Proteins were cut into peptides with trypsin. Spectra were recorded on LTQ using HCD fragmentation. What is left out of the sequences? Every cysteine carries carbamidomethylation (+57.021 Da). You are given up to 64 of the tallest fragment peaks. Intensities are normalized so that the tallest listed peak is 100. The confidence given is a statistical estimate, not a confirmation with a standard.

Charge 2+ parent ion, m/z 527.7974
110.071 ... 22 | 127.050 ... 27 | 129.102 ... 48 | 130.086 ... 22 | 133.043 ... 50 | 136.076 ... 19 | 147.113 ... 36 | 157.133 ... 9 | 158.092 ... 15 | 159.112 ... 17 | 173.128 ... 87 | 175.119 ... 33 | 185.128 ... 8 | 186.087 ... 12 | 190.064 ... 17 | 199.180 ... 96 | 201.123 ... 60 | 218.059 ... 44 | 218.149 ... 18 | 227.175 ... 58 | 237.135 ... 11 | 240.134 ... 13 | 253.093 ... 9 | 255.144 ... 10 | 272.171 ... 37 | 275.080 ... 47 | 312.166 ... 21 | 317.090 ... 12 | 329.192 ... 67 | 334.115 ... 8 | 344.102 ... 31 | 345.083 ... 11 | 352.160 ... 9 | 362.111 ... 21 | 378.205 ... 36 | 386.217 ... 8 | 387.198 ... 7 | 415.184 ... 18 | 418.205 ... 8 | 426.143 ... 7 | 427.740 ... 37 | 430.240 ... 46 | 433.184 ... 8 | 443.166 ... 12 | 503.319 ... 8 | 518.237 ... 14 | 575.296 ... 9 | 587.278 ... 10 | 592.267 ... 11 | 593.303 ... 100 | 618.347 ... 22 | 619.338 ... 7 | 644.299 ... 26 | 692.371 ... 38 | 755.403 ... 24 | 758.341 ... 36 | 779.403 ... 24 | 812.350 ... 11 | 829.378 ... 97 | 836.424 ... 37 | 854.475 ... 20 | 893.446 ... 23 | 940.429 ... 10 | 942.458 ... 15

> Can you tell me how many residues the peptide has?
10 amino acid residues.

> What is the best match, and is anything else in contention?
TVVHDVSVAK
Assignment confidence: 99%

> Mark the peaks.
147.113 -> y(1) | 218.149 -> y(2) | 503.319 -> y(5) | 618.347 -> y(6) | 755.403 -> y(7) | 378.205 -> y(7)^2 | 854.475 -> y(8) | 427.740 -> y(8)^2 | 201.123 -> b(2) | 129.102 -> y(1)-H2O | 130.086 -> y(1)-NH3 | 173.128 -> a(2) | 352.160 -> internal VHD | 110.071 -> immonium H

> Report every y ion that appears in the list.
y1, y2, y5, y6, y7 and y8.

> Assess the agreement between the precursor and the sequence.
The m/z calculates to 527.7982, so the error is -1.5 ppm.

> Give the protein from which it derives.
Alcohol dehydrogenase class-3 (ADH2, Q96533), residues 153 to 162; number of other genes with the same peptide: 2.

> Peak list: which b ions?
b2.